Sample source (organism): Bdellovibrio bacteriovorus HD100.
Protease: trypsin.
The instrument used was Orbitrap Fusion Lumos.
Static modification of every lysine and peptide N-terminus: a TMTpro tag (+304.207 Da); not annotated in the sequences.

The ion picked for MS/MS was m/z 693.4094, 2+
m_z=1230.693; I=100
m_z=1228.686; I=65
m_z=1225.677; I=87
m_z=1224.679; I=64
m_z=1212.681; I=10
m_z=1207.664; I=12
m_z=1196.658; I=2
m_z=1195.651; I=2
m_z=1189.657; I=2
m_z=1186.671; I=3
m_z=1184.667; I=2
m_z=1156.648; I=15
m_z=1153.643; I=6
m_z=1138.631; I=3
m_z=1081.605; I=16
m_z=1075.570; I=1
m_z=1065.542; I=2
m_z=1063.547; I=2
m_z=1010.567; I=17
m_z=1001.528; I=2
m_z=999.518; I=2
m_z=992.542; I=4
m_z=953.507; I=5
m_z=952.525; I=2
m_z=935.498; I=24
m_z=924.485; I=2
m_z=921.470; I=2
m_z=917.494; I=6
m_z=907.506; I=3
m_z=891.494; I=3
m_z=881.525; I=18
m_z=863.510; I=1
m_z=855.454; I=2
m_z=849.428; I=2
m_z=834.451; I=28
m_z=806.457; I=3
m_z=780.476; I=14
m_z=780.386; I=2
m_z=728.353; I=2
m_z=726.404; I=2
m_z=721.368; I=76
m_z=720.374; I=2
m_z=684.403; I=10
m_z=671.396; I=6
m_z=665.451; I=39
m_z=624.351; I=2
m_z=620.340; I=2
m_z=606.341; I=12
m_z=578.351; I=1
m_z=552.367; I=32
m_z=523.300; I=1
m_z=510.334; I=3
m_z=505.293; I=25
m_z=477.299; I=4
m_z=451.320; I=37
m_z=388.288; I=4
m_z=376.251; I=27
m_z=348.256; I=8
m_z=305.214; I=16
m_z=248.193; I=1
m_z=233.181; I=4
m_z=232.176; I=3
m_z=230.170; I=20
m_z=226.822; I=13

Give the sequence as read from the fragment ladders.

The precursor ion at m/z 693.4094 carries charge 2+, so its neutral mass is 1384.804 Da.

We read the y series from the C-terminus, starting from water plus a proton (19.018):
y1 451.320: +432.302 = K(+304.21)
y2 552.367: +101.047 = T
y3 665.451: +113.084 = L/I
y4 780.476: +115.025 = D
y5 881.525: +101.049 = T
y6 1010.567: +129.042 = E
Going from the last y ion to the whole peptide (MH+): 375.24 = A with the terminal +304.21

b series, read from the N-terminus, beginning at a proton (1.007):
b1 376.251: +375.244 = A with the terminal +304.21
b2 505.293: +129.042 = E
b3 606.341: +101.048 = T
b4 721.368: +115.027 = D
b5 834.451: +113.083 = L/I
b6 935.498: +101.047 = T
Mass difference, last b ion to MH+ minus H2O: 432.30 = K(+304.21)

Peptide match AETDLTK; calc. mass 1384.806 Da. Telling L from I takes more than these masses.

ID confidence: near certain, 99%
Ion assignments:
451.320: y1
552.367: y2
665.451: y3
780.476: y4
881.525: y5
1010.567: y6
376.251: b1
505.293: b2
606.341: b3
721.368: b4
834.451: b5
935.498: b6
863.510: y5-18
917.494: b6-18
348.256: a1
477.299: a2
578.351: a3
806.457: a5
907.506: a6
684.403: prec-18^2
305.214: tag ion